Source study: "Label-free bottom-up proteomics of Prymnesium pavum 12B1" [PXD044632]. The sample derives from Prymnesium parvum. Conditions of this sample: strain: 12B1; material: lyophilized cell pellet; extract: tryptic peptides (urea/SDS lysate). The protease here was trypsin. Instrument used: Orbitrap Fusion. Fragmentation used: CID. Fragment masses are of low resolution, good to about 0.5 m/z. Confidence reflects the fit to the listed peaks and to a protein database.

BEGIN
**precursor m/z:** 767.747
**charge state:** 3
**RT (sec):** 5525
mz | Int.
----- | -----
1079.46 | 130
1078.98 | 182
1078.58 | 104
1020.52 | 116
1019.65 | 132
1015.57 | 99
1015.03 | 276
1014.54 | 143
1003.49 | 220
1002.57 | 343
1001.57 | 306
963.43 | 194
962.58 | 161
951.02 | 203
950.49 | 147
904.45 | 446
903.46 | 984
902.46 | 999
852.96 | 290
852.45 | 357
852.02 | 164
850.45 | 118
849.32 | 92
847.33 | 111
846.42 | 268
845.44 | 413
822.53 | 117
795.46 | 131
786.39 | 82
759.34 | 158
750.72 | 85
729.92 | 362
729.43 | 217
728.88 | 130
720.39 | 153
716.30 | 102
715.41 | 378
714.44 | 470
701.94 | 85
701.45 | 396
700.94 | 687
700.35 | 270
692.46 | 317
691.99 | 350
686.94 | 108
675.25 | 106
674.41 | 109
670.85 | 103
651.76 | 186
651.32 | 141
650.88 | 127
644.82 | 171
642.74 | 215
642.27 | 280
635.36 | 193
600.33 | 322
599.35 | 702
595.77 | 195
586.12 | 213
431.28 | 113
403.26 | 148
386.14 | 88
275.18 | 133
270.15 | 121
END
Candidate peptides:
1. AVHNVNTIIGPALVGMDPVQQK: very high
Modified residues: none; Molecular formula: C101H169N29O30S; Calculated monoisotopic mass: 2300.2311 Da; Share of listed intensity explained: 40%; Observed mass: 2300.219 Da; Residues whose order the peaks leave open: A1-N6, T7-I9, P11-L13, P18-V19, Q21-K22
Peak assignments:
275.18 y2
403.26 y3
599.35 y5
714.44 y6
845.44 y7
902.46 y8
1001.57 y9
670.85 y13 2+
635.36 b6
962.58 b9
1019.65 b10
650.88 b13 2+
700.35 b14 2+
728.88 b15 2+
852.45 b17 2+
950.49 b19 2+
1014.54 b20 2+
1002.57 b10-NH3
600.33 y5 M+1
846.42 y7 M+1
1003.49 b10-NH3 M+1